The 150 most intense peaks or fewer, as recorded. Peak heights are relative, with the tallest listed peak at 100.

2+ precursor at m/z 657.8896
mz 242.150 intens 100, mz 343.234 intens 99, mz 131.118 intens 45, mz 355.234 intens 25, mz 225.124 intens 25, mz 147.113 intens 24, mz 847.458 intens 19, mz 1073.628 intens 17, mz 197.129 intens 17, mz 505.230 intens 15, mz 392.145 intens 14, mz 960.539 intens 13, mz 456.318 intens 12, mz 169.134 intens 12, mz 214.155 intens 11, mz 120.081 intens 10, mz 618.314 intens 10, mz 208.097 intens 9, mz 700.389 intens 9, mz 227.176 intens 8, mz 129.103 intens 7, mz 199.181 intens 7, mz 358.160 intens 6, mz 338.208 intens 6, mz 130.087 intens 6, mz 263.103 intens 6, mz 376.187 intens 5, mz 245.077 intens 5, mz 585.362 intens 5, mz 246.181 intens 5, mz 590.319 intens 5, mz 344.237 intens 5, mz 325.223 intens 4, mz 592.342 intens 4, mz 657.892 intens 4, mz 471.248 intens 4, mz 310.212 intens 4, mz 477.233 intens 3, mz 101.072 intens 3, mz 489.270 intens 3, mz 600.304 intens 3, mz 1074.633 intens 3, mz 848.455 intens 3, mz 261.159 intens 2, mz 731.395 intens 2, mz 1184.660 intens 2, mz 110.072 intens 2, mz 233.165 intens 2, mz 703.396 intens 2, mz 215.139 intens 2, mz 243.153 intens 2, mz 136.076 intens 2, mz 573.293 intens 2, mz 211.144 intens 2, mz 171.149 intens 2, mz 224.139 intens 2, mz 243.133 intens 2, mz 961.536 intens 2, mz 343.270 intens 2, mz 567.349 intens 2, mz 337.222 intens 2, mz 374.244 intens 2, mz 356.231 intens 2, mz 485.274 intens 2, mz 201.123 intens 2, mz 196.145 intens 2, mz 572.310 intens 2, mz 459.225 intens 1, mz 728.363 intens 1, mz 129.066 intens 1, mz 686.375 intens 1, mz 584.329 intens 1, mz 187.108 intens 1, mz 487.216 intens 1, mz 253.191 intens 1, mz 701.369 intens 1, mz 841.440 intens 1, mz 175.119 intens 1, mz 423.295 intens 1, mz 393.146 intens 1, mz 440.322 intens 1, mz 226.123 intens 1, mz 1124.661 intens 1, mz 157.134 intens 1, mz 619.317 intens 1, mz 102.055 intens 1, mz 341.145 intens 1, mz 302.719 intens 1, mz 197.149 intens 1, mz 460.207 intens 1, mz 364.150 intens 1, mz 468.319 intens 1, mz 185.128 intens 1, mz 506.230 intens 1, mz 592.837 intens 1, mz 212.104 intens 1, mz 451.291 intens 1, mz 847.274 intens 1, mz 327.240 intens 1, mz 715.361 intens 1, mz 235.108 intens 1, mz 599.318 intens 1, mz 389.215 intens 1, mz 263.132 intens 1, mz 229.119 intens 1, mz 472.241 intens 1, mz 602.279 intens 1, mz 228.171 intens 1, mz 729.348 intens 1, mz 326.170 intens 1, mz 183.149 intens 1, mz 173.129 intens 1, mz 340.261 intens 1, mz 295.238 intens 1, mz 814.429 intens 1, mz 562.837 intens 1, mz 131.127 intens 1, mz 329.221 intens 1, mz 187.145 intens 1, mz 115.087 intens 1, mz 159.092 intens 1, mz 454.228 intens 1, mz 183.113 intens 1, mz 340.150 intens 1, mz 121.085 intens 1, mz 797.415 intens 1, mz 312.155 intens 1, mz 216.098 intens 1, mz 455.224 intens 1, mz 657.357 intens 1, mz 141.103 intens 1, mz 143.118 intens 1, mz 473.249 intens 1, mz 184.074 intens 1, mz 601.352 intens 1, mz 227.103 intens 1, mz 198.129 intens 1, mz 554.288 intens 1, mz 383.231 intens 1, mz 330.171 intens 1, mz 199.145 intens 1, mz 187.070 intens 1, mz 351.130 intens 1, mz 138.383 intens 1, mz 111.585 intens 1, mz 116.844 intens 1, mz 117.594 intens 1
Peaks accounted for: [(147.11, "y_1 +K"), (246.18, "y_2 +V"), (343.23, "y_3 +P"), (456.32, "y_4 +I"), (585.36, "y_5 +E"), (700.39, "y_6 +D"), (847.46, "y_7 +F"), (960.54, "y_8 +L"), (1073.63, "y_9 +L"), (242.15, "b_2 +LQ"), (355.23, "b_3 +L"), (468.32, "b_4 +L"), (129.10, "y_1-H2O"), (130.09, "y_1-NH3"), (228.17, "y_2-H2O"), (325.22, "y_3-H2O"), (567.35, "y_5-H2O"), (1184.66, "y_10-NH3"), (592.34, "y_10-H2O^2"), (224.14, "b_2-H2O"), (225.12, "b_2-NH3"), (337.22, "b_3-H2O"), (338.21, "b_3-NH3"), (451.29, "b_4-NH3"), (841.44, "b_7-H2O"), (214.16, "a_2"), (327.24, "a_3"), (440.32, "a_4"), (657.89, "precursor^2"), (169.13, "PV-CO internal"), (183.15, "IP-CO internal"), (197.13, "PV internal"), (199.18, "LL-CO internal"), (211.14, "IP internal"), (215.14, "EI-CO internal"), (227.18, "LL internal"), (233.17, "LF-CO internal"), (235.11, "FD-CO internal"), (243.13, "EI internal"), (245.08, "DE internal"), (261.16, "LF internal"), (263.10, "FD internal"), (310.21, "IPV internal"), (340.15, "DEI-H2O internal"), (358.16, "DEI internal"), (374.24, "LLF internal"), (376.19, "LFD internal"), (392.15, "FDE internal"), (489.27, "LLFD internal"), (505.23, "LFDE internal"), (101.07, "imm. Q"), (102.06, "imm. E"), (120.08, "imm. F"), (121.09, "imm. F iso1"), (243.15, "b_2 iso1"), (344.24, "y_3 iso1"), (393.15, "FDE internal iso1"), (506.23, "LFDE internal iso1"), (848.46, "y_7 iso1"), (961.54, "y_8 iso1"), (1074.63, "y_9 iso1")]
Top hit: LQLLFDEIPVK (confident, 99%)
Intensity explained: 78%; Measured neutral mass: 1313.765 Da

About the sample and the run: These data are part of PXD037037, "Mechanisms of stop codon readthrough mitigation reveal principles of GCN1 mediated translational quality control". The study's record names Caenorhabditis elegans and Homo sapiens. Worm lysates were used for GFP-Trap or UV-crosslinked biotinylated-probe mRNA pull-down. Bound proteins were digested on-bead with the iST kit (trypsin) and measured label-free on a Q Exactive HF. Enzyme: trypsin. Precursors were fragmented using HCD; instrument: Q Exactive HF.